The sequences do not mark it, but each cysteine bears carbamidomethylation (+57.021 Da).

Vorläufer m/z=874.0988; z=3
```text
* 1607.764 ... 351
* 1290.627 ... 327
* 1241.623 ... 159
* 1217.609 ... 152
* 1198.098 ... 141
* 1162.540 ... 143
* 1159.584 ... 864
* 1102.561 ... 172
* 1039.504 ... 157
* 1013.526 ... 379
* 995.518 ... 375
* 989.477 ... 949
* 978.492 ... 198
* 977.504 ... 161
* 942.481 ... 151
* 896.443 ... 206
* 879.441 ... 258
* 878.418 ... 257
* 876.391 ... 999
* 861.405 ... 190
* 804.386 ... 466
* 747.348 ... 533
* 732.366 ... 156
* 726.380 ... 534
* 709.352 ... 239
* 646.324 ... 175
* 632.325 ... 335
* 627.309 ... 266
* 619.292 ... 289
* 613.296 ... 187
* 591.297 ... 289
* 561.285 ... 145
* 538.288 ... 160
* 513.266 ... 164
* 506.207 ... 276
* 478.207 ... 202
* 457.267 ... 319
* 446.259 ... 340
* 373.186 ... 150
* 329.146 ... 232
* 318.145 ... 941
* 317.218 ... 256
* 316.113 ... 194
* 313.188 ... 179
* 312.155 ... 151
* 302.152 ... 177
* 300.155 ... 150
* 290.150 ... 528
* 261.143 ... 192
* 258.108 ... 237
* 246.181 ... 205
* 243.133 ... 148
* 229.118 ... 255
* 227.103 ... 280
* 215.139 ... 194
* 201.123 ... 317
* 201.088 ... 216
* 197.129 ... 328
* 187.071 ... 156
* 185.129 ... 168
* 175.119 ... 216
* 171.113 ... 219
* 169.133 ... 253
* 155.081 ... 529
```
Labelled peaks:
155.081 → PG internal
169.133 → VP-CO internal
171.113 → GL internal
185.129 → b2
187.071 → DA internal
197.129 → VP internal
201.088 → EA internal
201.123 → TV internal
215.139 → IE-CO internal
243.133 → IE internal
246.181 → y2
258.108 → QE internal
300.155 → EAV internal
302.152 → MGL internal
313.188 → b3
316.113 → EDA internal
317.218 → y3
318.145 → PGY internal
329.146 → AQE internal
446.259 → y4
506.207 → PGYMG internal
513.266 → b5
561.285 → y5
619.292 → PGYMGL internal
627.309 → b6
632.325 → y6
709.352 → b7-NH3
726.380 → b7
747.348 → y7
804.386 → y15^2+
876.391 → y8
896.443 → b9-H2O
989.477 → y9
995.518 → b10-H2O
1013.526 → b10
1102.561 → y10
1159.584 → y11
1290.627 → y12
1607.764 → y15
Possible peptides:
- IAQEANVSTVPGYMGLIEDADEAVK, secure
Mods: none | Monoisotopic mass: 2619.2738 Da | Mass error: +0.3 ppm | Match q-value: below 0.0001 | Protein's organism: Ruegeria pomeroyi | Residues whose order the peaks leave open: I1-A2, E4-A5, S8-V10, P11-Y13, V24-K25

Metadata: Species listed for the study: Alteromonas macleodii and Ruegeria pomeroyi DSS-3. Sample conditions: strain: DSS-3; material: cells; medium: glucose + acetate. For digestion, trypsin was used. Instrument = Orbitrap Fusion.